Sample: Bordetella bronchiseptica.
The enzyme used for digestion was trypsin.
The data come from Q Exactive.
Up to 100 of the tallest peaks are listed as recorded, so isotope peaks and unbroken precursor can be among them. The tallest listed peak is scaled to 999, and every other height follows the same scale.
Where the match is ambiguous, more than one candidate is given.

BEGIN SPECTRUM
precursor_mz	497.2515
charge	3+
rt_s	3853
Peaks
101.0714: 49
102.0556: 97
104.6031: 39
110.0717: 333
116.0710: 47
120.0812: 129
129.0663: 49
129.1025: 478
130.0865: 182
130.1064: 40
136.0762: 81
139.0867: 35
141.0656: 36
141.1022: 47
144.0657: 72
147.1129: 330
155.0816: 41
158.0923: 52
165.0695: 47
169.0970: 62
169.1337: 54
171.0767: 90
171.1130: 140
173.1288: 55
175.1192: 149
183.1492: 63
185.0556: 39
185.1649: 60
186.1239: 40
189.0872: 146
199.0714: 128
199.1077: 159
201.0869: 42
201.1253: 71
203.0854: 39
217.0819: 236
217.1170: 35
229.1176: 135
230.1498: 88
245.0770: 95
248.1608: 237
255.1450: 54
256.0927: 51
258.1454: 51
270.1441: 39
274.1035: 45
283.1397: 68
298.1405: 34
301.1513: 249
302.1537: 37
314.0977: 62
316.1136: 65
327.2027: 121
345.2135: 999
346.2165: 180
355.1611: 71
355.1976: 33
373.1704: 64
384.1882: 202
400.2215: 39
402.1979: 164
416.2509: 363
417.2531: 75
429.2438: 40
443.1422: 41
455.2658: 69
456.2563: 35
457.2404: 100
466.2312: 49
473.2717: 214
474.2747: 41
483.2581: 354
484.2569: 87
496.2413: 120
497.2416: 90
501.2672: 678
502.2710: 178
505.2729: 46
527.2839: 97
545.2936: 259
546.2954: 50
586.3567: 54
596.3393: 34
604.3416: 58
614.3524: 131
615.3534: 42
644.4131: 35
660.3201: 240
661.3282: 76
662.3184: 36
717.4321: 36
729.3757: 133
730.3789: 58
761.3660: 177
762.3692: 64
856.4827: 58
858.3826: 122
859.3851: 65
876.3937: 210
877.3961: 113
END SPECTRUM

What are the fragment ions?
102.06 is imm. E, 116.07 is y2-17^2, 129.10 is y1-18, 130.09 is y1-17, 130.11 is y1-18 iso1, 147.11 is y1, 169.10 is b2-17, 171.11 is int PT-28, 173.13 is int TV-28, 186.12 is b2, 189.09 is int DT-28, 199.07 is int DT-18, 199.11 is int PT, 201.09 is int EA, 201.13 is int TV, 217.08 is int DT, 229.12 is int ID, 230.15 is y2-18, 245.08 is int DE, 248.16 is y2, 256.09 is int GDT-18, 270.14 is int APT, 274.10 is int GDT, 283.14 is b3-18, 298.14 is int EAP, 301.15 is b3, 302.15 is b3 iso1, 316.11 is int DEA, 327.20 is y3-18, 345.21 is y3, 346.22 is y3 iso1, 373.17 is int GDTV, 384.19 is b4-18, 402.20 is b4, 416.25 is y4, 417.25 is y4 iso1, 473.27 is a5, 474.27 is a5 iso1, 483.26 is b5-18, 484.26 is b5-18 iso1, 501.27 is b5, 502.27 is b5 iso1, 527.28 is y5-18, 545.29 is y5, 546.30 is y5 iso1, 586.36 is a6, 596.34 is b6-18, 614.35 is b6, 615.35 is b6 iso1, 660.32 is y6, 661.33 is y6 iso1, 729.38 is b7, 730.38 is b7 iso1, 761.37 is y7, 762.37 is y7 iso1, 858.38 is y8-18, 859.39 is y8-18 iso1, 876.39 is y8, 877.40 is y8 iso1

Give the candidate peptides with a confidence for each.
KGDTVIDTDEAPTK
Est. probability: 0.99